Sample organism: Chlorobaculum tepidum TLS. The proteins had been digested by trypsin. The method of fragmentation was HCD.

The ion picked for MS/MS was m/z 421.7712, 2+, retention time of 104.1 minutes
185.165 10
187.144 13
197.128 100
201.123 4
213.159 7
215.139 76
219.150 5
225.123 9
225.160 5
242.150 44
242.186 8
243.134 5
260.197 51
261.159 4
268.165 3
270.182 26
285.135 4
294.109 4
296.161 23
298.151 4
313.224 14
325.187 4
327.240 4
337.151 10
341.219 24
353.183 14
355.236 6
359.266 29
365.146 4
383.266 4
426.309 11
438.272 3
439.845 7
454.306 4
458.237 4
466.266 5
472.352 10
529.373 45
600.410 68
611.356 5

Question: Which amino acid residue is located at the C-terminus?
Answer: Lysine, written K.

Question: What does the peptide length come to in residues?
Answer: Residue count: 8.

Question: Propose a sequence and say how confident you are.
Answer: EIAGLVLK
Confidence: 99%

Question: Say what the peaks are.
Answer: 185.165 [internal LV-CO] | 213.159 [internal LV] | 215.139 [a2] | 225.123 [b2-H2O] | 242.150 [internal IAG] | 242.186 [y2-H2O] | 243.134 [b2] | 260.197 [y2] | 270.182 [internal GLV] | 296.161 [b3-H2O] | 341.219 [internal AGLV] | 353.183 [b4-H2O] | 355.236 [internal IAGL] | 359.266 [y3] | 383.266 [internal GLVL] | 466.266 [b5-H2O] | 472.352 [y4] | 529.373 [y5] | 600.410 [y6]

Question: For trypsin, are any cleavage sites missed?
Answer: Zero missed sites.

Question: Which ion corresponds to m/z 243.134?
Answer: The peak at m/z 243.134 is b2: the first 2 residues (EI), charge 1+.